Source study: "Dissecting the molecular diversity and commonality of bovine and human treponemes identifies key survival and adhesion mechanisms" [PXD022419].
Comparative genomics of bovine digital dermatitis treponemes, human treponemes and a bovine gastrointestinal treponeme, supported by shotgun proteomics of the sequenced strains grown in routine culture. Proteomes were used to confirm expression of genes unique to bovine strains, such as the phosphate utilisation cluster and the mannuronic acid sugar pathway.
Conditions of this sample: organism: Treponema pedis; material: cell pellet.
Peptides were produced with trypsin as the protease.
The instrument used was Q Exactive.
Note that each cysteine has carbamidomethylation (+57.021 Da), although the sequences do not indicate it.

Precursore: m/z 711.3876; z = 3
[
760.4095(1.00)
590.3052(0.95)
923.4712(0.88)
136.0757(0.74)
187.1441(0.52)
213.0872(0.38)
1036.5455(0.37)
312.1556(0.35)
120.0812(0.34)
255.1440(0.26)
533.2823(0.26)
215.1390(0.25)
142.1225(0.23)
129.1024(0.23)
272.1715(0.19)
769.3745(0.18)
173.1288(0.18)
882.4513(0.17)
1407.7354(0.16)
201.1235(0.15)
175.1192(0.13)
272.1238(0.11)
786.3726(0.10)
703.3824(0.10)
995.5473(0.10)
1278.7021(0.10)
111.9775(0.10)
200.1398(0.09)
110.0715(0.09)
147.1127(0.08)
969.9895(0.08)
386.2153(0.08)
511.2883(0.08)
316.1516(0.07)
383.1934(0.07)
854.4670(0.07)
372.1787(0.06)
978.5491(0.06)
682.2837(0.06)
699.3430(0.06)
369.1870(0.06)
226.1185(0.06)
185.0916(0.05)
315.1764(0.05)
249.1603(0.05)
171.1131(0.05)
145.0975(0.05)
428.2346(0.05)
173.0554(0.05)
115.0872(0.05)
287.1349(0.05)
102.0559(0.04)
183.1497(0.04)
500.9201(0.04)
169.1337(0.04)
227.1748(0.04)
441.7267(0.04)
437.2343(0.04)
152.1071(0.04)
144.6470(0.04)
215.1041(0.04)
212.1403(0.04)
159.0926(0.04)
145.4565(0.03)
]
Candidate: ITPDVAKEEILYGIGFNPR (confidence 99%)
Mods: none; Molecular formula: C98H154N24O29; Error: +4.5 ppm; Explained intensity: 72%; Bonds covered: 12 of 18; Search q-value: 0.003; Specificity: one end was not made by the enzyme; Residues whose order the peaks leave open: I1-T2, P3-K7, E9-I10
Interpreted peaks: 102.0559 imm E | 120.0812 imm F | 136.0757 imm Y | 171.1131 int VA | 175.1192 y1 | 185.0916 int PD-CO | 187.1441 a2 | 200.1398 int AK | 213.0872 int PD | 215.1041 int DV | 215.1390 b2 | 227.1748 int IL | 255.1440 y2-NH3 | 272.1715 y2 | 312.1556 int PDV | 369.1870 y3-NH3 | 372.1787 int EEI | 383.1934 int PDVA | 386.2153 y3 | 511.2883 int PDVAK | 533.2823 y4 | 590.3052 y5 | 703.3824 y6 | 760.4095 y7 | 854.4670 b8 | 923.4712 y8 | 1036.5455 y9 | 1407.7354 y12